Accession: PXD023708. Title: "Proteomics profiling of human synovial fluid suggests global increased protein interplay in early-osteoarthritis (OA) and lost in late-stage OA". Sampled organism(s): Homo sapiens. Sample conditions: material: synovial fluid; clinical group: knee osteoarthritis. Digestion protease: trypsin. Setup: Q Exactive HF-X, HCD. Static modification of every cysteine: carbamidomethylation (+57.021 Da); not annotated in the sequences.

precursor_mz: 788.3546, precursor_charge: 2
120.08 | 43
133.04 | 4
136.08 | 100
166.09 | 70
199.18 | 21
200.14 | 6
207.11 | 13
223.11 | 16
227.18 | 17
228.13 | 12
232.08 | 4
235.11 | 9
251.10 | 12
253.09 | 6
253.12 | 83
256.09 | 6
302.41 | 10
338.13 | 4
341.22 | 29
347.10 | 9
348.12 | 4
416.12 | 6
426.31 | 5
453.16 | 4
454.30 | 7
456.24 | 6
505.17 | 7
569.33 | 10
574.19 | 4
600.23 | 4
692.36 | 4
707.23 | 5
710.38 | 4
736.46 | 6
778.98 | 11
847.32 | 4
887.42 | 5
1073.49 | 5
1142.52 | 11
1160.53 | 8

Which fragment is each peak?
y1 +F = 166.09 | y2 +S = 253.12 | b2 +LL = 227.18 | b3 +N = 341.22 | b4 +L = 454.30 | b5 +D = 569.33 | b8 +GTC = 887.42 | b10 +AD = 1073.49 | b11 +S = 1160.53 | y2-H2O = 235.11 | y5-H2O = 600.23 | b7-NH3 = 710.38 | b11-H2O = 1142.52 | a2 = 199.18 | a4 = 426.31 | internal-LN-CO = 200.14 | internal-SY-CO = 223.11 | internal-LN = 228.13 | internal-SY = 251.10 | internal-SYS = 338.13 | internal-CAD = 347.10 | internal-DSYS = 453.16 | internal-LNLD = 456.24 | imm. F = 120.08 | imm. C(cam) = 133.04 | imm. Y = 136.08

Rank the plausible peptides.
LLNLDGTCADSYSF (99%)

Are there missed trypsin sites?
Zero.